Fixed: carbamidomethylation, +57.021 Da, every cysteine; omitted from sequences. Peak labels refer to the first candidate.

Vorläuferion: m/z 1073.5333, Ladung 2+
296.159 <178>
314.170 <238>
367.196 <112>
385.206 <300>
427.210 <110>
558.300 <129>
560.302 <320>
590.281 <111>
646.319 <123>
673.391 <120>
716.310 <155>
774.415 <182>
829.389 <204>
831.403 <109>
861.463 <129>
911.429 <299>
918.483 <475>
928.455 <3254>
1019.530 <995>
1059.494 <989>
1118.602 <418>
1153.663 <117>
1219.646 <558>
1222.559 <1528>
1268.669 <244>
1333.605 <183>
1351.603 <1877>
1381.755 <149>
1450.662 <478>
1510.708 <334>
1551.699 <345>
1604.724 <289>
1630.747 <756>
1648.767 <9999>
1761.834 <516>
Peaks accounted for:
ion	m/z
y6	646.32
y9	831.40
y10	928.46
y11	1059.49
y12	1222.56
y13	1351.60
y14	1450.66
y16	1648.77
b3	314.17
b4	385.21
y10-NH3	911.43
y16-H2O	1630.75
b3-H2O	296.16
b4-H2O	367.20
int PTVEY	590.28
Proposed sequence: ELAALPTVEYMPGGAGQNTAR
Probability correct: 0.99
Alternatives: nothing close
PTMs: none | Chemical formula: C92H148N26O31S | Matched intensity: 77% | Backbone bonds with an ion: 10 of 20 | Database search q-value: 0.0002 | Protein match: Adenosine kinase (PPAR00522_LOCUS11291, A0A7S0YGI6) | Position in protein: 53-73

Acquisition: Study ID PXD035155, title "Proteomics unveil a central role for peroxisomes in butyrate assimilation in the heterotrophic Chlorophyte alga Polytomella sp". The sample was prepared from Polytomella sp. SAG 198.80. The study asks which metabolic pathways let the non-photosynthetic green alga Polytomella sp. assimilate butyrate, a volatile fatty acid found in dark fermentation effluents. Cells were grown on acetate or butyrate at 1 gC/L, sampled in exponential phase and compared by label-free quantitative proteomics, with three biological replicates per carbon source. Experimental condition: strain: SAG 198.80; material: cells; medium: HBP medium with butyrate (1 gC/L); time: exponential growth phase. The proteins had been digested by trypsin. Data were collected on Q Exactive HF.